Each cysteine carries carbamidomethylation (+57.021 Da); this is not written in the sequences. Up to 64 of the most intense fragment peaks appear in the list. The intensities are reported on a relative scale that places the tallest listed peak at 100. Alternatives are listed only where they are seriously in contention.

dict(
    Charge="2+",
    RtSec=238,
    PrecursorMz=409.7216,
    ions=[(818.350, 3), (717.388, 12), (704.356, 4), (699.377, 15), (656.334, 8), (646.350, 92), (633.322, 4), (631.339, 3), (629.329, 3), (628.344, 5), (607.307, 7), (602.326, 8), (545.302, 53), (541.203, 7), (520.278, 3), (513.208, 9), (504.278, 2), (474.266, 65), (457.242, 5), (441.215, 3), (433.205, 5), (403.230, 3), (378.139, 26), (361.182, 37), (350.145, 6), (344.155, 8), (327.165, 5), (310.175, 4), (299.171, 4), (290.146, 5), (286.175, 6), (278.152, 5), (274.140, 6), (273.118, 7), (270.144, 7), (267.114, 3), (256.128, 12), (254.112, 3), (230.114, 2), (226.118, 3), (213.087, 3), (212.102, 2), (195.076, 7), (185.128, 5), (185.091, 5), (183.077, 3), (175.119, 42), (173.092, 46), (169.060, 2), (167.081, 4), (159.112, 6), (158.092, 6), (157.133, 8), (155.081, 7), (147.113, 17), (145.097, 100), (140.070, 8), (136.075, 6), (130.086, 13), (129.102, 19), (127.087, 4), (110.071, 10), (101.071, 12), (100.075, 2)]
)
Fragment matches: 175.119 y1, 290.146 y2, 361.182 y3, 474.266 y4, 545.302 y5, 646.350 y6, 717.388 y7, 173.092 b2, 274.140 b3, 158.092 y1-NH3, 273.118 y2-NH3, 344.155 y3-NH3, 457.242 y4-NH3, 628.344 y6-H2O, 629.329 y6-NH3, 699.377 y7-H2O, 155.081 b2-H2O, 256.128 b3-H2O, 327.165 b4-H2O, 145.097 a2, 157.133 internal AL-CO, 185.128 internal AL, 286.175 internal TAL
Sequence: TATALADR (99%)
PTMs: none | Chemical formula: C33H59N11O13 | Theoretical neutral mass: 817.4294 Da | Share of listed intensity explained: 68% | Bond coverage: 7 of 7 | Order not fixed by the main ion series: none

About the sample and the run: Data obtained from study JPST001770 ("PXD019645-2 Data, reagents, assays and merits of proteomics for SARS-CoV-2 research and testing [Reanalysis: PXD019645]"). Proteins were digested with trypsin. Recorded on Orbitrap Fusion Lumos.